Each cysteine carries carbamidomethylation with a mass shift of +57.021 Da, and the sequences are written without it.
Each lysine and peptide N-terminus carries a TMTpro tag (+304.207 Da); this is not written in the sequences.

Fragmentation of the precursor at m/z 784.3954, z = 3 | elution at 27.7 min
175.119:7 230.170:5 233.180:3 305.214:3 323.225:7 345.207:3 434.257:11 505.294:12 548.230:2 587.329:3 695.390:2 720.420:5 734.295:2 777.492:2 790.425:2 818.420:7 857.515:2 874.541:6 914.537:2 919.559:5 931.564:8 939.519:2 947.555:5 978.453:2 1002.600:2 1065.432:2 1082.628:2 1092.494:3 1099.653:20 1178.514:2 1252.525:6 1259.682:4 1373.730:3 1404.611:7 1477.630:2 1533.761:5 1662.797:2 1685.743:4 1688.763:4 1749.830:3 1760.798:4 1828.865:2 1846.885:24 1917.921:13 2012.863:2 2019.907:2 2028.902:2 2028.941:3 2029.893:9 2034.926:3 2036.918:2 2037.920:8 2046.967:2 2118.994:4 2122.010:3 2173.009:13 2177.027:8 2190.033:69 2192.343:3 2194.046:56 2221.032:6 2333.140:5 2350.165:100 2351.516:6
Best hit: EAPSECNCPAGPP[Oxidation]GKR
Probability correct: 75%
Observed mass: 2350.164 Da
Marked peaks: 175.119: y1; 305.214: cleaved tag; 434.257: b1; 505.294: b2; 777.492: y4; 790.425: a5; 818.420: b5; 857.515: y5-NH3; 874.541: y5; 914.537: y6-NH3; 931.564: y6; 978.453: b6; 1002.600: y7; 1082.628: y8-NH3; 1092.494: b7; 1099.653: y8; 1252.525: b8; 1259.682: y9; 1373.730: y10; 1477.630: b11; 1533.761: y11; 1662.797: y12; 1749.830: y13; 1828.865: y14-H2O; 1846.885: y14; 1917.921: y15

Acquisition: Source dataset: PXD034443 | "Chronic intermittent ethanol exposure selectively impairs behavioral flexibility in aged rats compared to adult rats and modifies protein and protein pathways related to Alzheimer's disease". The biological material was derived from Rattus norvegicus. Experimental condition: material: hippocampus; time: aged (70 weeks old at start); tmt mix: ethanol gavage and water gavage rats; fraction: 19. Proteolysis: trypsin. Instrument: Q Exactive HF.